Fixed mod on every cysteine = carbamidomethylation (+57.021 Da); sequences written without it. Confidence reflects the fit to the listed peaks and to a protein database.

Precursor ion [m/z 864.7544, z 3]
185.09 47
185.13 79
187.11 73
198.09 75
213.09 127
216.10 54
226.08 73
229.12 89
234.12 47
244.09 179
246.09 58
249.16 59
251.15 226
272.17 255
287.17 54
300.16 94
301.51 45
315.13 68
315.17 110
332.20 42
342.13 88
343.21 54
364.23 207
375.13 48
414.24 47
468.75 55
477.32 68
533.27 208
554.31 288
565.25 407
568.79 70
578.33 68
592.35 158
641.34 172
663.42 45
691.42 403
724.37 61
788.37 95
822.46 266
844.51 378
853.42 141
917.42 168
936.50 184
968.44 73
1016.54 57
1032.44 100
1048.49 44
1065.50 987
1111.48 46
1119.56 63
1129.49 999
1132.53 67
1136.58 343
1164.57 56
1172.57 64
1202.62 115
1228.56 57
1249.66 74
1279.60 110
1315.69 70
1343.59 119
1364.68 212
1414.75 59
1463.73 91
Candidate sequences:
1) LHILDVMNEAIDVPDEM(ox)SPNAPR [secure, 99%]
Modifications: oxidation on M17
Elemental formula: C110H178N30O38S2
Calculated mass: 2591.2360 Da
Matched intensity: 83%
Protein match: Polyribonucleotide nucleotidyltransferase (pnp, A0ABY6IDH1)
Protein positions: 559-581
Peak labels: y2 (272.17), y3 (343.21), y5 (554.31), y6 (641.34), y7 (788.37), y8 (917.42), y9 (1032.44), y10 (1129.49), y10^2 (565.25), y11 (1228.56), y12 (1343.59), b2 (251.15), b3 (364.23), b4 (477.32), b5 (592.35), b6 (691.42), b7 (822.46), b8 (936.50), b8^2 (468.75), b9^2 (533.27), b10 (1136.58), b10^2 (568.79), b11 (1249.66), b12 (1364.68), y7-CH4SO (724.37), y8-CH4SO (853.42), y9-CH4SO (968.44), y10-CH4SO (1065.50), y10-H2O (1111.48), y11-CH4SO (1164.57), y12-CH4SO (1279.60), b10-NH3 (1119.56), a6 (663.42), internal SP (185.09), internal AI (185.13), internal PD (213.09), internal NE-CO (216.10), internal NE-H2O (226.08), internal LD (229.12), internal NE (244.09), internal MN (246.09), internal AID (300.16), internal NEA (315.13), internal PDE (342.13), internal MNE (375.13)

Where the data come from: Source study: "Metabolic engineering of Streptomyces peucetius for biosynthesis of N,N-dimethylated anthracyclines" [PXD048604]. The sample analysed here came from Streptomyces peucetius subsp. caesius. enzyme=trypsin. Fragment spectra were generated by HCD and measured on Q Exactive HF.